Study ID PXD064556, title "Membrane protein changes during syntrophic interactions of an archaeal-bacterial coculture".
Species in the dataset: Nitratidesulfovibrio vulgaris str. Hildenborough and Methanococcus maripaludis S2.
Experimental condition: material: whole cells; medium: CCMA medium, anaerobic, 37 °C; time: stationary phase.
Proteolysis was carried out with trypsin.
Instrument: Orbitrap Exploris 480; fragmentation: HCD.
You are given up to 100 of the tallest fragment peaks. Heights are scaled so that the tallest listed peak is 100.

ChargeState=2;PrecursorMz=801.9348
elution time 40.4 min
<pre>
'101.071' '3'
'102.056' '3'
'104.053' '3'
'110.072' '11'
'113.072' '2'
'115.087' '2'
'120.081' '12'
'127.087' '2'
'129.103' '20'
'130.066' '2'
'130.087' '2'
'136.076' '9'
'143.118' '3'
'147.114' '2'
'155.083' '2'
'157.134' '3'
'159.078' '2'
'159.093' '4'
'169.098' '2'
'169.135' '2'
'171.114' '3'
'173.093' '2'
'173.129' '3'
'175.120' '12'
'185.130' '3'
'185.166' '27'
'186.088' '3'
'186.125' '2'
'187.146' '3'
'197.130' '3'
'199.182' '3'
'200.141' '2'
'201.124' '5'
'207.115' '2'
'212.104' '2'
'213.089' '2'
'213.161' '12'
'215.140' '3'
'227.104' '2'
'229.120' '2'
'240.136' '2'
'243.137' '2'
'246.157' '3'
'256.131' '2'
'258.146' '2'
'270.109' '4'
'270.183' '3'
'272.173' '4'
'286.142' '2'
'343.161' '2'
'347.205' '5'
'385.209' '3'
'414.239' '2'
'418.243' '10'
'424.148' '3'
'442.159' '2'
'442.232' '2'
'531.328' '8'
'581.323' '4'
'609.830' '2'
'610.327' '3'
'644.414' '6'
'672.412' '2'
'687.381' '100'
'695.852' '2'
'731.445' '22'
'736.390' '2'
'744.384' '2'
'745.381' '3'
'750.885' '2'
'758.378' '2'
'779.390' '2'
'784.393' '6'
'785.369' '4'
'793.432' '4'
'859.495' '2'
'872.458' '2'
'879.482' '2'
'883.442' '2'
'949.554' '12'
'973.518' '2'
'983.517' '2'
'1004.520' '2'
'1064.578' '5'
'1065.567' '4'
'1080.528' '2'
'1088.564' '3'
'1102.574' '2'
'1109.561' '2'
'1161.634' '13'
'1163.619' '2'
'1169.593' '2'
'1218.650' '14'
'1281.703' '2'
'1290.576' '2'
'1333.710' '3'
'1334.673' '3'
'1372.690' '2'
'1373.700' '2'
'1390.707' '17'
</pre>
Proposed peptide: LVGDGPDFASLLATAR
Estimated probability: 99%
Modified residues: none | Chemical formula: C71H115N19O23 | Calculated mass: 1601.8413 Da | Error: +8.6 ppm | Backbone bonds with an ion: 14 of 15 | From protein: Glycosyl transferase, group 1 family protein (DVU_3046, Q726R0) | Protein's organism: Nitratidesulfovibrio vulgaris | Precursor neutral mass: 1601.855 Da | Stretches of unproven order: F8-A9
Matched peaks: 120.081 is Imm-F, 175.120 is y1, 185.166 is a2, 213.161 is b2, 246.157 is y2, 270.109 is internal DGP, 270.183 is b3, 347.205 is y3, 385.209 is b4, 414.239 is a5, 418.243 is y4, 442.232 is b5, 531.328 is y5, 581.323 is y11++, 609.830 is y12++, 644.414 is y6, 695.852 is y14++, 731.445 is y7, 736.390 is y15-H2O++, 745.381 is y15++, 949.554 is y9, 1064.578 is y10, 1161.634 is y11, 1218.650 is y12, 1372.690 is y14-H2O, 1373.700 is y14-H2O M+1, 1390.707 is y14